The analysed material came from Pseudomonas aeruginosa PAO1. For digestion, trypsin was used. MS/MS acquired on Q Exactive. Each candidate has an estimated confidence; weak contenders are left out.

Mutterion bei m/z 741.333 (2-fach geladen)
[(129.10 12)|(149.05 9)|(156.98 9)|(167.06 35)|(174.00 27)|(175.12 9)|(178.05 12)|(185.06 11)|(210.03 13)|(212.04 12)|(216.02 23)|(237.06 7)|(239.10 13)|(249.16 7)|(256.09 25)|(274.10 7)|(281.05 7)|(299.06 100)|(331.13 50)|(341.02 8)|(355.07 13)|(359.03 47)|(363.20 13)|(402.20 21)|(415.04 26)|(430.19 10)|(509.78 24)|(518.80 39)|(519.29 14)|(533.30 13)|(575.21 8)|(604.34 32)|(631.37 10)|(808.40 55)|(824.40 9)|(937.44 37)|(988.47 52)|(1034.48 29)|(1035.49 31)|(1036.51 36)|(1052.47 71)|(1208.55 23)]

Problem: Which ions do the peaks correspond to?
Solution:
* 175.12 = y1 +R
* 363.20 = y3 +ST
* 533.30 = y5 +GL
* 604.34 = y6 +A
* 808.40 = y8 +GM[+15.9949]
* 937.44 = y9 +E
* 1052.47 = y10 +D
* 1208.55 = y12 +GV
* 274.10 = b3 +DSA
* 331.13 = b4 +G
* 430.19 = b5 +V
* 988.47 = y10-CH4SO
* 185.06 = b2-H2O
* 256.09 = b3-H2O
* 402.20 = a5

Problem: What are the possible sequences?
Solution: DSAGVDEGM[+15.9949]AGLSTR [99%]